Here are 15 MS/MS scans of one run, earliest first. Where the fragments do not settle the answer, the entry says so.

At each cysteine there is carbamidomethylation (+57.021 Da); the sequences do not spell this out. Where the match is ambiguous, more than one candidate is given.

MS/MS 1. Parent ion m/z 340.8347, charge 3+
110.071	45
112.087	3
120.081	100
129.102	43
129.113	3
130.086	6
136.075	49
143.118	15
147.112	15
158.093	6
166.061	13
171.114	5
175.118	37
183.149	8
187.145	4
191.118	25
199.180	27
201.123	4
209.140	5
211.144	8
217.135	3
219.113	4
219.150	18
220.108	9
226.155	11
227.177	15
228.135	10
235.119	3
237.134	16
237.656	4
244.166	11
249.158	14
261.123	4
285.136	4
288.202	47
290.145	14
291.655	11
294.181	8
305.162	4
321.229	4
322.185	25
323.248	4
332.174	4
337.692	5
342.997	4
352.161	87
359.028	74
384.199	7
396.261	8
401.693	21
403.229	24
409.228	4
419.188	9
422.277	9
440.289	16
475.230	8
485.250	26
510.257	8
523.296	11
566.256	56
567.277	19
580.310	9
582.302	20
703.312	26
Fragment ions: y1 = 175.118; y2 = 290.145; y3 = 419.188; y4 = 566.256; y5 = 703.312; y5 2+ = 352.161; y6 2+ = 401.693; y7 2+ = 475.230; b2 = 219.113; y1-NH3 = 158.093; a2 = 191.118; imm. H = 110.071; imm. R-NH3 = 112.087; imm. F = 120.081; imm. R = 129.113
Match: AFVHFEDR - 0.99
Formula: C47H65N13O13
Precursor error: -0.2 ppm
Residues whose order the peaks leave open: none

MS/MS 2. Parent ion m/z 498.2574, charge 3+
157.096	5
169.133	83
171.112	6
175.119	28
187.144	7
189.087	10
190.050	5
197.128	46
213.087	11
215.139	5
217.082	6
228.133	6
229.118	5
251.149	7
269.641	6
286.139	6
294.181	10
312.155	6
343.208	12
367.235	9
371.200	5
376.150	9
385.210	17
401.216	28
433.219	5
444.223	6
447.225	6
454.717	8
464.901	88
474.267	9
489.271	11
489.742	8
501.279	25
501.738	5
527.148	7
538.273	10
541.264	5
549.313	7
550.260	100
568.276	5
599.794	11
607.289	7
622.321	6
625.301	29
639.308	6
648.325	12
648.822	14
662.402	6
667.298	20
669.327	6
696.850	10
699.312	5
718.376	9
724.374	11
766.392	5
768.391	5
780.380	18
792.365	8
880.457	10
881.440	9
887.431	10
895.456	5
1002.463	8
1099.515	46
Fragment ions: y1 = 175.119; y3 = 401.216; y4 = 538.273; y4 2+ = 269.641; y5 = 625.301; y6 = 724.374; y7 = 887.431; y7 2+ = 444.223; y8 = 1002.463; y8 2+ = 501.738; y9 = 1099.515; y9 2+ = 550.260; y10 2+ = 599.794; y11 2+ = 648.325; y12 2+ = 696.850; y12 3+ = 464.901; b2 = 197.128; b3 = 294.181; b7 = 768.391; y5-H2O = 607.289; y9-H2O 2+ = 541.264; y11-H2O 2+ = 639.308; a2 = 169.133; int(PD) = 213.087; int(VPD) = 312.155; int(PDY) = 376.150; int(PPVPDY) = 669.327; int(PDYVSH) = 699.312; y11 2+ M+1 = 648.822
Match: VPPVPDYVSHPER with an M+1 precursor - 0.99
Formula: C68H102N18O20
Residues whose order the peaks leave open: P11-E12

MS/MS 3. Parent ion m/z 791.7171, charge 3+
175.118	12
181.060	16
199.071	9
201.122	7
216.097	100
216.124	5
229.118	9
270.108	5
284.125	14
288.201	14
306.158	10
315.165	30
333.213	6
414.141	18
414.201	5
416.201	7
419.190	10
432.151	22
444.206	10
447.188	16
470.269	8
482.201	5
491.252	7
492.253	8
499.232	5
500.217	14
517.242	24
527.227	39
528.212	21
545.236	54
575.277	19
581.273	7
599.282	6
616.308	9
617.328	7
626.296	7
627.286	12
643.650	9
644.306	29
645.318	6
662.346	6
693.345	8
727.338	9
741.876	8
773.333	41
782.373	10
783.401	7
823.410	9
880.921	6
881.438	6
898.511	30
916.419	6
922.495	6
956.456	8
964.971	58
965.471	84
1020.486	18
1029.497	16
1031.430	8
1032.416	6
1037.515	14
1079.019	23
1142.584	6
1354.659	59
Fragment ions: y3 = 333.213; y4 = 470.269; y8 = 898.511; y10 = 1142.584; y12 = 1354.659; y13 2+ = 741.876; y14 2+ = 823.410; y15 2+ = 880.921; y17 2+ = 964.971; y18 2+ = 1029.497; y19 2+ = 1079.019; b2 = 216.097; b3 = 315.165; b4 = 444.206; b7 = 727.338; b18 2+ = 1020.486; y17-NH3 2+ = 956.456; b2-NH3 = 199.071; int(PAD) = 284.125; int(PADY) = 447.188; int(PADYK) = 575.277; y17 2+ M+1 = 965.471
Match: SQVEPADYKPDEDPALFHSVK with an M+1 precursor - 0.99
Formula: C106H158N26O36
Residues whose order the peaks leave open: S1-Q2, P5-A6, P10-D11, E12-D13, P14-F17, S19-K21

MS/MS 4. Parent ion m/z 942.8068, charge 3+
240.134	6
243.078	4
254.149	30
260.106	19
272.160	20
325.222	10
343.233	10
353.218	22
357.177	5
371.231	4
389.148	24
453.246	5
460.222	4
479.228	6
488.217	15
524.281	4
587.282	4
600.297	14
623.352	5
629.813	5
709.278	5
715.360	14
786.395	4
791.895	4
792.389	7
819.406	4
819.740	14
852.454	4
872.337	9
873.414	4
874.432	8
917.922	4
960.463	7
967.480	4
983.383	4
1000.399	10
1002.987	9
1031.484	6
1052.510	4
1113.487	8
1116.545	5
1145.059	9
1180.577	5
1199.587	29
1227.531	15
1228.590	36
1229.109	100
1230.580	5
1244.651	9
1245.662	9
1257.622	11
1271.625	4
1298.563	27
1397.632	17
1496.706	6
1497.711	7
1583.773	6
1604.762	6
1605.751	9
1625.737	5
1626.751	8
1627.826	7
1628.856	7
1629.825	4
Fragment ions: no assignments
Match: none found

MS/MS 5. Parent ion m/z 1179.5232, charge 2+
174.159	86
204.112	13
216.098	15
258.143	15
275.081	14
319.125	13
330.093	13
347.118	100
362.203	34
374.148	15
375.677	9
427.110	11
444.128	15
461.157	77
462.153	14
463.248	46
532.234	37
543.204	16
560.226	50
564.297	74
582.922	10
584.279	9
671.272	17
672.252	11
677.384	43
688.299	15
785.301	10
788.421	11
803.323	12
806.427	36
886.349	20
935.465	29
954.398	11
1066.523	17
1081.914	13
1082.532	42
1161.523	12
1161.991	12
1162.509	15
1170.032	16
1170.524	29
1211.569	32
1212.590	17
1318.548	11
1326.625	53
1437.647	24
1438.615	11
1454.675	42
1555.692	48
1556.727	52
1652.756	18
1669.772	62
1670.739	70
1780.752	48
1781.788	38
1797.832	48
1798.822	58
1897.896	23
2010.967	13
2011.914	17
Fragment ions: y3 = 362.203; y4 = 463.248; y5 = 564.297; y6 = 677.384; y7 = 806.427; y8 = 935.465; y9 = 1082.532; y10 = 1211.569; y11 = 1326.625; y12 = 1454.675; y13 = 1555.692; y14 = 1669.772; y15 = 1797.832; b2 = 347.118; b3 = 461.157; b4 = 560.226; b5 = 688.299; y2-NH3 = 258.143; y7-H2O = 788.421; y12-NH3 = 1437.647; y14-NH3 = 1652.756; y15-NH3 = 1780.752; b3-NH3 = 444.128; b4-NH3 = 543.204; b5-NH3 = 671.272; b6-NH3 = 785.301; b7-NH3 = 886.349; a2 = 319.125; a4 = 532.234; precursor-H2O 2+ = 1170.032; precursor-NH3 2+ = 1170.524; int(NT) = 216.098; int(CN) = 275.081; int(CNV) = 374.148; y15 M+1 = 1798.822
Match: WCNVQNTQDEFEELTTSQK with an M+1 precursor - 0.90 or WCNVQN[Deamidated]TQDEFEELTTSQK - 0.10
The 1 Da shift has two readings: isotope or deamidation.
Formula: C99H149N27O38S
Residues whose order the peaks leave open: W1-C2, S17-K19

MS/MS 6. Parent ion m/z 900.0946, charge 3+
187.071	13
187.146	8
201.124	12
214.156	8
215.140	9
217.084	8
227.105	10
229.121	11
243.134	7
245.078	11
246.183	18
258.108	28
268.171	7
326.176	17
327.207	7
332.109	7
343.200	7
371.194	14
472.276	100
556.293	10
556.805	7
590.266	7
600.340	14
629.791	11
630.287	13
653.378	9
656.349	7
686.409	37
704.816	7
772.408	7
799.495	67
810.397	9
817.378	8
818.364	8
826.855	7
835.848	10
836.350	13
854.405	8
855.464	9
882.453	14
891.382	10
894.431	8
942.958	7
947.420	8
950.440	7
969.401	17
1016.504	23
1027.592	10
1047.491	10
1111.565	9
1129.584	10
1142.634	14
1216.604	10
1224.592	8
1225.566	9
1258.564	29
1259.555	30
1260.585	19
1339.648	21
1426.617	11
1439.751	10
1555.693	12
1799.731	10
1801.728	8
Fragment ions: y2 = 246.183; y4 = 472.276; y6 = 686.409; y7 = 799.495; y9 = 1027.592; y10 = 1142.634; b2 = 187.071; b3 = 258.108; b4 = 371.194; b14 = 1426.617; b16 2+ = 835.848; b17 = 1799.731; b14-H2O 2+ = 704.816; a4 = 343.200; int(DSE) = 332.109; b16 2+ M+1 = 836.350
Match: ADALTSLHGDDQDSEDEVLTIPEVK with an M+1 precursor - 0.90
Formula: C113H181N29O47
Residues whose order the peaks leave open: A1-D2, T5-S14, T20-I21, P22-E23, V24-K25

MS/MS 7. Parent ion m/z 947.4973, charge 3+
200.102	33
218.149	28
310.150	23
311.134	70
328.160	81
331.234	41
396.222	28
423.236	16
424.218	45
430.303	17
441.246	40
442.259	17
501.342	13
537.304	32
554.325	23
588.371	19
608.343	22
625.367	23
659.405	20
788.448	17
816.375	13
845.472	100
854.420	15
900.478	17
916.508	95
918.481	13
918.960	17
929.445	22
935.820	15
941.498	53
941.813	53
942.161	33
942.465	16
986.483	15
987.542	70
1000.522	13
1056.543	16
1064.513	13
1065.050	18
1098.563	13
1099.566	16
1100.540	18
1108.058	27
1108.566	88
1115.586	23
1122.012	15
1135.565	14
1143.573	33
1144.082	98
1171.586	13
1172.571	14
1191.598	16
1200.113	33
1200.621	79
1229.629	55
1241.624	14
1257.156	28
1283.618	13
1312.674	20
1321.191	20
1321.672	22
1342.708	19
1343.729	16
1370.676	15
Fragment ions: y2 = 218.149; y3 = 331.234; y4 = 430.303; y5 = 501.342; y6 = 588.371; y7 = 659.405; y8 = 788.448; y9 = 845.472; y9 2+ = 423.236; y10 = 916.508; y11 = 987.542; y12 = 1115.586; y13 = 1229.629; y14 = 1342.708; y18 2+ = 900.478; y20 2+ = 1000.522; y21 2+ = 1065.050; y22 2+ = 1108.566; y23 2+ = 1144.082; y24 2+ = 1200.621; y25 2+ = 1257.156; y26 2+ = 1321.191; b2 = 200.102; b3 = 328.160; b4 = 441.246; b5 = 554.325; b6 = 625.367; y12-NH3 = 1098.563; y21-NH3 2+ = 1056.543; y22-H2O 2+ = 1099.566; y23-NH3 2+ = 1135.565; y24-H2O 2+ = 1191.598; y26-NH3 2+ = 1312.674; b3-H2O = 310.150; b3-NH3 = 311.134; b4-NH3 = 424.218; b5-NH3 = 537.304; b6-NH3 = 608.343; b16-H2O 2+ = 854.420; b17-NH3 2+ = 918.960; precursor-H2O 3+ = 941.498; precursor-NH3 3+ = 941.813
Match: QAQILASEAEKAEQ[Deamidated]INQAAGEASAVLAK - 0.45 or QAQILASEAEKAEQIN[Deamidated]QAAGEASAVLAK - 0.20
Positional isomers that this scan does not fully resolve.

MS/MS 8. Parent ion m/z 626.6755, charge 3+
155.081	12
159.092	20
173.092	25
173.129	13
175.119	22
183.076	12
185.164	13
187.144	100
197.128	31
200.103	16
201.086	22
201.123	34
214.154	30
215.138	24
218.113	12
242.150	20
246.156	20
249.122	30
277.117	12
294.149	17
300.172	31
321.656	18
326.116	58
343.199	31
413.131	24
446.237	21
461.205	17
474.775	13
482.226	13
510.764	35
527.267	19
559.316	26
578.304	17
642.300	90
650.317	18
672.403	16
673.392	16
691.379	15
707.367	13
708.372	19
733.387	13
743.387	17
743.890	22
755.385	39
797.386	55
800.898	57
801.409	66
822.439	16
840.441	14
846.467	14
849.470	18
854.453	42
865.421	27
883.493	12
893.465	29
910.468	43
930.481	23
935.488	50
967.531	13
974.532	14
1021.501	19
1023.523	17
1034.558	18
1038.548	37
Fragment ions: no assignments
Match: unassigned

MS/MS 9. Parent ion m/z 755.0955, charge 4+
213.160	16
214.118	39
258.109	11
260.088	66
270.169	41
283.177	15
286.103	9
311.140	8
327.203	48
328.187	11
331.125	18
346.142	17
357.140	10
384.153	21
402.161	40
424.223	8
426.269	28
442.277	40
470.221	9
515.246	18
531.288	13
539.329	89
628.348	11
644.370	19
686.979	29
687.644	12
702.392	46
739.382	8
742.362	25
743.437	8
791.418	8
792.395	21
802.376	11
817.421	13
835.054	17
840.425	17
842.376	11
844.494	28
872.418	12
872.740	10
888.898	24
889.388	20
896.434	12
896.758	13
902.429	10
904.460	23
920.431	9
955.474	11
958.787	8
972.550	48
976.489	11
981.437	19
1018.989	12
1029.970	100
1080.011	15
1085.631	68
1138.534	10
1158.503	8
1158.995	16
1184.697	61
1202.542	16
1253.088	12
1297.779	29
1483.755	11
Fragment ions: no assignments
Match: not identified

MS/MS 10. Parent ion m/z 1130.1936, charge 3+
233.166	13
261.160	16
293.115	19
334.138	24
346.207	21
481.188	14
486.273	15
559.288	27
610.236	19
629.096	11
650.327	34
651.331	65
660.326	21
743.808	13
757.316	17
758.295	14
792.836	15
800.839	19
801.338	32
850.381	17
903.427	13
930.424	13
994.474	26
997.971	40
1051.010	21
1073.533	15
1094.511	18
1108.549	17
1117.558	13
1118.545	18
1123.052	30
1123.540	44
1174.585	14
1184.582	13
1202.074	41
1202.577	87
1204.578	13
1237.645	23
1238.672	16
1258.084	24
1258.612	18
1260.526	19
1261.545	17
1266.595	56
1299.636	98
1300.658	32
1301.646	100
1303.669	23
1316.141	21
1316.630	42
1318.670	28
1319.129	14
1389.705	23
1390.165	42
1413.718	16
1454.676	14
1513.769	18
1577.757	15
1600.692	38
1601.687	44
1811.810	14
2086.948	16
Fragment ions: y5 = 660.326; y7 = 903.427; y9 = 1073.533; y10 = 1202.577; y11 = 1299.636; y11 2+ = 650.327; y13 = 1513.769; y17 2+ = 994.474; y18 2+ = 1051.010; y19 2+ = 1094.511; y20 2+ = 1123.052; y22 2+ = 1202.074; y23 2+ = 1266.595; y24 2+ = 1316.141; b4 = 481.188; b5 = 610.236; b6 = 757.316; y10-H2O = 1184.582; y23-NH3 2+ = 1258.084; b3-H2O = 334.138
Match: STYEEFVEGTGSLEEDTTLPEGLKDWNQGR with an M+1 precursor - 0.90
Formula: C146H219N37O56
Residues whose order the peaks leave open: S1-E4, G9-T10, E14-T17, T18-L19, G22-L23, K24-D25, W26-R30

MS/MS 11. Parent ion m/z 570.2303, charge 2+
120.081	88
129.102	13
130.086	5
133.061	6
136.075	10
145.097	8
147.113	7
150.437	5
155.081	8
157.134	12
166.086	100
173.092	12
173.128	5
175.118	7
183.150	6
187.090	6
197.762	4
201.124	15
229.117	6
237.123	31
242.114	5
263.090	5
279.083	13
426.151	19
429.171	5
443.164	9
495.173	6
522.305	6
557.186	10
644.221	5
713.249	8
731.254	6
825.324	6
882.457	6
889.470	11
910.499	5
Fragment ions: y1 = 166.086; y2 = 237.123; b2 = 279.083; b3 = 426.151; b4 = 557.186; b5 = 644.221; b6 = 731.254; b6-H2O = 713.249; int(AT-CO) = 145.097; int(AT-H2O) = 155.081; int(AT) = 173.092; imm. F = 120.081
Match: M[Oxidation]MFMSSATAF - 0.65 or MM[Oxidation]FMSSATAF - 0.35
Positional isomers that this scan does not fully resolve.

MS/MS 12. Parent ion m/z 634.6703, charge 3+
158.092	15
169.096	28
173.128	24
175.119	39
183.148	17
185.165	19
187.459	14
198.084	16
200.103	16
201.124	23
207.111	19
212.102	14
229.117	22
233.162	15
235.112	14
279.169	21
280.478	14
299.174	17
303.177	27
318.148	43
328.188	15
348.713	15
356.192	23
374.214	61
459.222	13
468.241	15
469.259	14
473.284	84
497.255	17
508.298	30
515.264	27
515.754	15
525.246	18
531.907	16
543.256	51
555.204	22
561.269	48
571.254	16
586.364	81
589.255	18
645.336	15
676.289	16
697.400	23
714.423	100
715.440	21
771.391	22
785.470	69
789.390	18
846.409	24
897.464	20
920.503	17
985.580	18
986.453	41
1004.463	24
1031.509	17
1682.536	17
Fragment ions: y1 = 175.119; y2 = 303.177; y3 = 374.214; y4 = 473.284; y5 = 586.364; y6 = 714.423; y7 = 785.470; y9 = 985.580; b2 = 235.112; b6 = 676.289; b7 = 789.390; b8 = 846.409; b10 = 1004.463; y1-NH3 = 158.092; y6-NH3 = 697.400; b10-H2O = 986.453; a2 = 207.111; int(SL-CO) = 173.128; int(AQ) = 200.103; int(SL) = 201.124; int(VAQ) = 299.174
Match: FSSPQELGASLAQLVAQR - 0.99
Formula: C83H136N24O27
Precursor error: -6.1 ppm
Residues whose order the peaks leave open: F1-S2, S3-E6

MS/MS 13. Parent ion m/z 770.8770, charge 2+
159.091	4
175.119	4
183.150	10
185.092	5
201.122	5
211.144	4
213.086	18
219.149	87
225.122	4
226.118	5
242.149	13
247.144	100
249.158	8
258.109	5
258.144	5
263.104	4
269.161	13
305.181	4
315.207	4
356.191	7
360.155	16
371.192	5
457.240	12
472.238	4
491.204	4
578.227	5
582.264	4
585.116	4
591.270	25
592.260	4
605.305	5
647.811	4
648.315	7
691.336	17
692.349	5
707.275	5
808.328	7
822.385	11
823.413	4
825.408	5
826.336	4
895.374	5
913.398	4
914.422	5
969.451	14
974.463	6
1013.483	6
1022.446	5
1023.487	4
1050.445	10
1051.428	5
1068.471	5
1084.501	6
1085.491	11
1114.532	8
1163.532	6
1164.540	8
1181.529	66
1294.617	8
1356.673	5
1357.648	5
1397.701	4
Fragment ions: y2 = 269.161; y3 = 356.191; y4 = 457.240; y6 = 691.336; y7 = 822.385; y8 = 969.451; y10 = 1181.529; y10 2+ = 591.270; y11 = 1294.617; y11 2+ = 647.811; b2 = 247.144; b9 = 1084.501; y10-H2O = 1163.532; y10-H2O 2+ = 582.264; a2 = 219.149; int(IP-CO) = 183.150; int(PD-CO) = 185.092; int(IP) = 211.144; int(PD) = 213.086; int(DF) = 263.104; int(PDF) = 360.155; int(PDFMS) = 578.227; y11 2+ M+1 = 648.315; y10-H2O M+1 = 1164.540
Match: FVIPDFMSFTSHI - 0.99
Formula: C74H105N15O19S
Precursor error: -2.4 ppm
Residues whose order the peaks leave open: F1-V2, P4-D5, S8-F9, H12-I13

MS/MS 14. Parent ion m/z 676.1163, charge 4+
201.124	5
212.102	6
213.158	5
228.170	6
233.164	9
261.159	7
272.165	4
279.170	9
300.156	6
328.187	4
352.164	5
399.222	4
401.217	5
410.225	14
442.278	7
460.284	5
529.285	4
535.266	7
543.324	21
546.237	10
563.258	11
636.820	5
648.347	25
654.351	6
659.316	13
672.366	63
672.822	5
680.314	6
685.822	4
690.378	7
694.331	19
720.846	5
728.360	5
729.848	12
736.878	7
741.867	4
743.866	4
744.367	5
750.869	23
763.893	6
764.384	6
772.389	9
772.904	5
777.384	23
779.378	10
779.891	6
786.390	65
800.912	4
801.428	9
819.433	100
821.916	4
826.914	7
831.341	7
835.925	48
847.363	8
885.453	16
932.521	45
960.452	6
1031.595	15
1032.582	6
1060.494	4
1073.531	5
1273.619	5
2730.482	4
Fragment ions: no assignments
Match: not identified

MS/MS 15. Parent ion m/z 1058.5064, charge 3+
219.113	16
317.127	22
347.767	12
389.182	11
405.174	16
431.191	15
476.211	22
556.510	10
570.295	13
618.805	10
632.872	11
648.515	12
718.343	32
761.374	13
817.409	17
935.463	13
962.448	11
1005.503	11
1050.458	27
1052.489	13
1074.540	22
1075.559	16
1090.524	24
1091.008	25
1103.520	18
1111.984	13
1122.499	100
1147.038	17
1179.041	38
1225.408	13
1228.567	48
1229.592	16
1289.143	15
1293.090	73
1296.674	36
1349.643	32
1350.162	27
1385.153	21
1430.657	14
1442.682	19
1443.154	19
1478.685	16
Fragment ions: y9 = 1074.540; y20 2+ = 1122.499; y21 2+ = 1179.041; y22 2+ = 1228.567; y23 2+ = 1293.090; y24 2+ = 1349.643; y25 2+ = 1385.153; y26 2+ = 1442.682; b2 = 219.113; b4 = 405.174; b5 = 476.211; b7 = 718.343; b8 = 817.409; b12 = 1229.592; y21-CH4SO 2+ = 1147.038; precursor-H2O 3+ = 1052.489
Match: AFADALEVIPMALSENSGM[Oxidation]NPIQTMTEVR, carrying a sodium ion in place of a proton (+21.982 Da) at an undetermined site - 0.30 or AFADALEVIPM[Oxidation]ALSENSGMNPIQTMTEVR with a sodium ion in place of a proton (+21.982 Da); the site is not settled - 0.10
Positional isomers that this scan does not fully resolve.

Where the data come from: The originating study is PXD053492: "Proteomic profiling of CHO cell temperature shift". Species: Cricetulus griseus. Cleaved with trypsin. Recorded with HCD fragmentation (instrument: Orbitrap Eclipse).